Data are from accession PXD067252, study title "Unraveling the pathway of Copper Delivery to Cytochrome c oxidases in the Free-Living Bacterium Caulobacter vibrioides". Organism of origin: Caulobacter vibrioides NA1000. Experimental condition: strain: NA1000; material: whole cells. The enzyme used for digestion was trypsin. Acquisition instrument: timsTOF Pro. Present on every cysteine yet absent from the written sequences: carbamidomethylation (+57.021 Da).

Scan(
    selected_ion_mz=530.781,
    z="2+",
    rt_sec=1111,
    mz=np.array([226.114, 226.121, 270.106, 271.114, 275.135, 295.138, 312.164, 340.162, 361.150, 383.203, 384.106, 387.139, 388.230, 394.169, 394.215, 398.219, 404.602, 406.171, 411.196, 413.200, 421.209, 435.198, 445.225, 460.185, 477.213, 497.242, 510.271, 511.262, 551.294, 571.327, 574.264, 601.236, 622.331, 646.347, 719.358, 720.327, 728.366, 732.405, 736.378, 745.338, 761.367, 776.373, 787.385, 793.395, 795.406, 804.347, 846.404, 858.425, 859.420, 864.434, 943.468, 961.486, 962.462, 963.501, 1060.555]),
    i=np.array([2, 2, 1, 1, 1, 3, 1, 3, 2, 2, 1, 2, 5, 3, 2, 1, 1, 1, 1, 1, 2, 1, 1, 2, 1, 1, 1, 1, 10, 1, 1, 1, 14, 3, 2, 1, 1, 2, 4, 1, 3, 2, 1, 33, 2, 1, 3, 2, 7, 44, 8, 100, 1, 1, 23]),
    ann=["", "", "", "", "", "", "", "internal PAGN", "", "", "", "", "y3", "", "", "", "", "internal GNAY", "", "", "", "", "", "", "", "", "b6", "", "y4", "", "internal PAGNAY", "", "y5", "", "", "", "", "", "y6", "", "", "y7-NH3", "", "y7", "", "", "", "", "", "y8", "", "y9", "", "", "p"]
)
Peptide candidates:
1) VPAGNAYVNR	99%
Modifications: none
Elemental formula: C46H73N15O14
Calculated monoisotopic mass: 1059.5461 Da
Explained intensity: 75%
Observed mass: 1059.547 Da
Specificity: one end was not made by the enzyme
Residues whose order the peaks leave open: V8-R10